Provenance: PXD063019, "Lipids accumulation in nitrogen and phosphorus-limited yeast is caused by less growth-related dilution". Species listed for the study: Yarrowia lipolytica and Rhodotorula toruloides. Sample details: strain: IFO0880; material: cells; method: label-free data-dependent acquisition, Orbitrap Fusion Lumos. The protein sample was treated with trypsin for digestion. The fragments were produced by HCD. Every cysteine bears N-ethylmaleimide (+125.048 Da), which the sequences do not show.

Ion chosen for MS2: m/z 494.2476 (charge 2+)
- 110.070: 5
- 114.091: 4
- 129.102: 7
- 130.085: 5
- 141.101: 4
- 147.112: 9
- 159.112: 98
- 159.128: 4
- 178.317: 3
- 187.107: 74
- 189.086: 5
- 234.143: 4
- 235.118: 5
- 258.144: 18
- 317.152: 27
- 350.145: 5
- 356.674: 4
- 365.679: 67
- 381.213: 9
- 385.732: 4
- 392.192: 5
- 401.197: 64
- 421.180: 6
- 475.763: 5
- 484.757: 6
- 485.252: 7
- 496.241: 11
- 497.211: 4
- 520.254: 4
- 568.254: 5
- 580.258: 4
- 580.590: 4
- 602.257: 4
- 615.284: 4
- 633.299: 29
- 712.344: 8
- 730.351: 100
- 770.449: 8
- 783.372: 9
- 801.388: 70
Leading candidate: SVAPHDFSK
P(correct): 0.99
Modifications: none; Calculated monoisotopic mass: 986.4821 Da; Precursor error: -1.5 ppm; Bonds covered: 7 of 8
Identified fragments:
- imm H, 110.070
- y1-H2O, 129.102
- y1-NH3, 130.085
- y1, 147.112
- a2, 159.112
- b2, 187.107
- y2, 234.143
- int PH, 235.118
- b3, 258.144
- y5(2+), 317.152
- int PHD, 350.145
- y6-H2O(2+), 356.674
- y6(2+), 365.679
- y3, 381.213
- y7-H2O(2+), 392.192
- y7(2+), 401.197
- int APHD, 421.180
- y4, 496.241
- int PHDF, 497.211
- y5-H2O, 615.284
- y5, 633.299
- y6-H2O, 712.344
- y6, 730.351
- y7-H2O, 783.372
- y7, 801.388